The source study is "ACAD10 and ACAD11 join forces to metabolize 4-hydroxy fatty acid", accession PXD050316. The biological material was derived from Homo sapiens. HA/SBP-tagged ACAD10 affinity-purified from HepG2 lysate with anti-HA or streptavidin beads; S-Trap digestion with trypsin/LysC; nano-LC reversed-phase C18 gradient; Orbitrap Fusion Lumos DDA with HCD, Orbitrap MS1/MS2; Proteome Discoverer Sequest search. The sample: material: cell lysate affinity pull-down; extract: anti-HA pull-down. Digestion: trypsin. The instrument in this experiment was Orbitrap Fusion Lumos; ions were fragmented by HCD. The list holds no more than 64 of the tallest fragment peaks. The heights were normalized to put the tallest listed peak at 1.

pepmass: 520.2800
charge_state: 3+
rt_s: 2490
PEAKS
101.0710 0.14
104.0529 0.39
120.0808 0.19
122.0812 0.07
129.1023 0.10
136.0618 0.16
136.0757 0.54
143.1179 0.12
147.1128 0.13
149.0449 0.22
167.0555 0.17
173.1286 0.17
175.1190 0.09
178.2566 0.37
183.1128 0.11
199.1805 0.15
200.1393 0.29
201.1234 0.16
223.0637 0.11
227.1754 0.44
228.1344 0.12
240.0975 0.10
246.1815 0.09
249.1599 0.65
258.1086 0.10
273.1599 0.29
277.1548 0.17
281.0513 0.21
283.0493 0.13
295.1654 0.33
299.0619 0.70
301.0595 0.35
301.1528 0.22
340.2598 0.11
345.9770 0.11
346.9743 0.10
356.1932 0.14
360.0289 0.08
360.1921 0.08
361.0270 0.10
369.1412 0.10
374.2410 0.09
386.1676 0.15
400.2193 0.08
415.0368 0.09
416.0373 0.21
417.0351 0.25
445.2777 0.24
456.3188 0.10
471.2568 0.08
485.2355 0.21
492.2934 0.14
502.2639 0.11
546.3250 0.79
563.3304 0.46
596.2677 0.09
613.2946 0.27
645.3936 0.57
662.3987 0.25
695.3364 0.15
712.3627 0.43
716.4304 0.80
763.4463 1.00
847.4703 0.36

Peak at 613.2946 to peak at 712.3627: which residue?
Here the gap is 99.0681, a match for valine (V) with its residue mass of 99.0684.

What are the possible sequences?
NLQEQVMAVTAQVK
Estimated confidence: 99%

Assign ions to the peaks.
101.0710 -> imm Q, 104.0529 -> imm M, 129.1023 -> y1-18, 147.1128 -> y1, 200.1393 -> a2, 228.1344 -> b2, 246.1815 -> y2, 301.1528 -> TAQ internal, 356.1932 -> b3, 374.2410 -> y3, 386.1676 -> QEQ internal, 400.2193 -> VTAQ internal, 445.2777 -> y4, 485.2355 -> b4, 546.3250 -> y5, 596.2677 -> b5-17, 613.2946 -> b5, 645.3936 -> y6, 695.3364 -> b6-17, 712.3627 -> b6, 716.4304 -> y7, 847.4703 -> y8

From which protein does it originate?
Neuroguidin (NGDN, Q8NEJ9), residues 20 to 33.

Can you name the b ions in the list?
b2, b3, b4, b5 and b6.

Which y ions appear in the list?
y1, y2, y3, y4, y5, y6, y7 and y8.

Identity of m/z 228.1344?
The signal at m/z 228.1344 corresponds to b2, namely the first 2 residues (NL), charge 1+.